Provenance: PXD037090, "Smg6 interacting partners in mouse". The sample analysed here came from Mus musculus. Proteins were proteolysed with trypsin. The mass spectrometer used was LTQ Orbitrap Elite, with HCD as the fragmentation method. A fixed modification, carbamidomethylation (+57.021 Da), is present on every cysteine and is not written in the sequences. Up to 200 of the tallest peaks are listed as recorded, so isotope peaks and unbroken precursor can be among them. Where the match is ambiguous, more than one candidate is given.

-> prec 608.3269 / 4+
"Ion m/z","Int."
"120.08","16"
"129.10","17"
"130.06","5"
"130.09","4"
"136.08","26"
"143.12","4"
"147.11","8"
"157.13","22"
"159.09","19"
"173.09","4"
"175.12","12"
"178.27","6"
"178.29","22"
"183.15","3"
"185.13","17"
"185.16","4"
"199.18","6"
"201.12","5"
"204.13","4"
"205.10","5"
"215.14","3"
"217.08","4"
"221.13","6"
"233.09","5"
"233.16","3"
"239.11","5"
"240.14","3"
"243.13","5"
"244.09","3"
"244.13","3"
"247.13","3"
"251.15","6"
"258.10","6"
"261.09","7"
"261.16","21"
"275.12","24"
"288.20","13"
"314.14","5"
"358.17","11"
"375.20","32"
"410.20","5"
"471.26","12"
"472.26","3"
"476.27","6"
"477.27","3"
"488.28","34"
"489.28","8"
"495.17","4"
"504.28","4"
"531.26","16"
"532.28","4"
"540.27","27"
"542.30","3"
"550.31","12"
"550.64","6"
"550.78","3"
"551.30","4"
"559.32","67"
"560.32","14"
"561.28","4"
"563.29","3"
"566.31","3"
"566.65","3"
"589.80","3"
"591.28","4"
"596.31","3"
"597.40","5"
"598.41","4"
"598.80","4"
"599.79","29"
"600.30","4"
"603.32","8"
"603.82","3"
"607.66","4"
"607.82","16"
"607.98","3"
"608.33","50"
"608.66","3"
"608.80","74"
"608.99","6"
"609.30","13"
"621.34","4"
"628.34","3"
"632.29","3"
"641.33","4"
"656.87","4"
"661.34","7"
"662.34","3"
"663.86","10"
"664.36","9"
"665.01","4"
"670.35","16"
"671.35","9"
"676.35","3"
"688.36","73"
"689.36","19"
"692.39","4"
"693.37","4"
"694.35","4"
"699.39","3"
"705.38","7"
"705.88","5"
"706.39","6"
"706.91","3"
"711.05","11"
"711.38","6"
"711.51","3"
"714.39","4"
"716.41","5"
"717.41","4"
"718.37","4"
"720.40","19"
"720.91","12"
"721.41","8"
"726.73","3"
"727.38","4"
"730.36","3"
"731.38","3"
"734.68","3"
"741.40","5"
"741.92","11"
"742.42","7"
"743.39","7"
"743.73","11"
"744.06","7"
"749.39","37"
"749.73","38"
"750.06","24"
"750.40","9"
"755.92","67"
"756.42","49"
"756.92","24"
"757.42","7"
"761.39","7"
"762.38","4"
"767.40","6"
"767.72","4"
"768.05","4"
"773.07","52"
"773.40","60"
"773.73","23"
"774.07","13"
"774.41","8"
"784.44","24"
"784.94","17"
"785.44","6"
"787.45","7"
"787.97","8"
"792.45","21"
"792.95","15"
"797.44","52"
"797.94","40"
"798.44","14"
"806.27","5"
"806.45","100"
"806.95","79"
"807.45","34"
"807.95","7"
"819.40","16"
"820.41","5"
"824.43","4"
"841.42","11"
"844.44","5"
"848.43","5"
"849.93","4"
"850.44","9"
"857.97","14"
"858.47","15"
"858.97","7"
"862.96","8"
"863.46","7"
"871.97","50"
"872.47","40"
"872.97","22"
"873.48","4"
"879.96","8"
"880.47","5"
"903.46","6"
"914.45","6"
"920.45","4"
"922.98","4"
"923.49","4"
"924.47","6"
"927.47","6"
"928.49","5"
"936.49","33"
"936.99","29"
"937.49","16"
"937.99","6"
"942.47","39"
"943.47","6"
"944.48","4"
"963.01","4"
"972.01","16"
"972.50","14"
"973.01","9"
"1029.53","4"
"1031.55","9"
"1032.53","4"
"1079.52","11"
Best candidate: LADLMERDRLLLATMEALNGGK
Confidence in the match: 99%
Chemical formula: C103H180N30O33S2 | Theoretical neutral mass: 2429.2771 Da | Intensity explained: 61% | Bonds covered: 15 of 21 | Protein match: Aldehyde dehydrogenase 1A1 (Aldh1a1, P24549) | Residues: 92-113 | Species: Mus musculus | Measured neutral mass: 2429.278 Da | Order not fixed by the main ion series: L4-R9
What each peak is:
y1-H2O 129.10
y1-NH3 130.09
y1 147.11
a2 157.13
internal-AT 173.09
b2 185.13
y2 204.13
internal-TM-CO 205.10
internal-TM 233.09
y3-NH3 244.13
internal-ME 261.09
y3 261.16
y4-NH3 358.17
y4 375.20
y8^2 410.20
y5-NH3 471.26
y5-NH3 M+1 472.26
y5 488.28
y5 M+1 489.28
b13^3 504.28
y6-NH3 542.30
b9^2 550.78
y6 559.32
y6 M+1 560.32
b10-NH3^2 598.80
prec^4 608.33
y13-H2O^2 656.87
b11^2 663.86
b11^2 M+1 664.36
y7-H2O 670.35
y7 688.36
y7 M+1 689.36
y19^3 711.05
y19^3 M+1 711.38
b12^2 720.40
b12^2 M+1 720.91
b12^2 M+2 721.41
y20^3 749.39
y20^3 M+1 749.73
y20^3 M+2 750.06
y20^3 M+3 750.40
b13^2 755.92
b13^2 M+1 756.42
b13^2 M+2 756.92
b13^2 M+3 757.42
y21^3 773.07
y21^3 M+1 773.40
y21^3 M+2 773.73
y21^3 M+3 774.07
b14-H2O^2 797.44
b14-H2O^2 M+1 797.94
b14-H2O^2 M+2 798.44
b14^2 806.45
b14^2 M+1 806.95
b14^2 M+2 807.45
b14^2 M+3 807.95
y8 819.40
y8 M+1 820.41
b15-H2O^2 862.96
b15-H2O^2 M+1 863.46
b15^2 871.97
b15^2 M+1 872.47
b15^2 M+2 872.97
b15^2 M+3 873.48
y9 920.45
b16^2 936.49
b16^2 M+1 936.99
b16^2 M+2 937.49
b16^2 M+3 937.99
b17-H2O^2 963.01
b17^2 972.01
b17^2 M+1 972.50
b17^2 M+2 973.01